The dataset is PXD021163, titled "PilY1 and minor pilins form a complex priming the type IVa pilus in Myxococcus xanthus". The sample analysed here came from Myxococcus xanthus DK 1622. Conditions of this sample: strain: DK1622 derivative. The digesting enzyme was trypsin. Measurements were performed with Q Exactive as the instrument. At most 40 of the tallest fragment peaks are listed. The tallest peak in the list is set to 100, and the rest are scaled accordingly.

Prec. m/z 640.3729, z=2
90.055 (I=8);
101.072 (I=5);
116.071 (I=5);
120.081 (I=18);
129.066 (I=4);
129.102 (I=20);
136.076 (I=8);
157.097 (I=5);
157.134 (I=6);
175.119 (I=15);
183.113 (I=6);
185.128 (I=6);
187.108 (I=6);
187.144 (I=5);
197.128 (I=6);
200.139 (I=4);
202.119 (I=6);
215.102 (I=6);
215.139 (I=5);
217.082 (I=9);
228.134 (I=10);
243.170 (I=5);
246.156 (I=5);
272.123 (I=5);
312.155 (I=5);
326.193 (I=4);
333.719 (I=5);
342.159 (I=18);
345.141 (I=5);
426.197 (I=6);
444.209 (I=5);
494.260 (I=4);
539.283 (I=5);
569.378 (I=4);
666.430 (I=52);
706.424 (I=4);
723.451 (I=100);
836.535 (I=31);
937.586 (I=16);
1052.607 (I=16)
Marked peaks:
175.119: y(1)
246.156: y(2)
569.378: y(5)
666.430: y(6)
333.719: y(6) 2+
723.451: y(7)
836.535: y(8)
937.586: y(9)
1052.607: y(10)
129.066: b(2)
228.134: b(3)
444.209: b(5)
706.424: y(7)-NH3
426.197: b(5)-H2O
539.283: b(6)-H2O
101.072: a(2)
200.139: a(3)
129.102: int GV-CO
157.097: int GV
157.134: int LA-CO
185.128: int LA
187.108: int VD-CO
187.144: int TL-CO
197.128: int TL-H2O
215.102: int VD
215.139: int TL
217.082: int DT
272.123: int GVD
Rank 1: AGVDTLGPPLLAR [confident]
Calculated mass: 1278.7296 Da | Explained intensity: 80% | Protein: TonB dependent receptor (MXAN_6716, Q1CXP0) | Protein positions: 740-752 | Species: Myxococcus xanthus | Observed mass: 1278.731 Da | Order taken from the database: A1-G2, P9-L11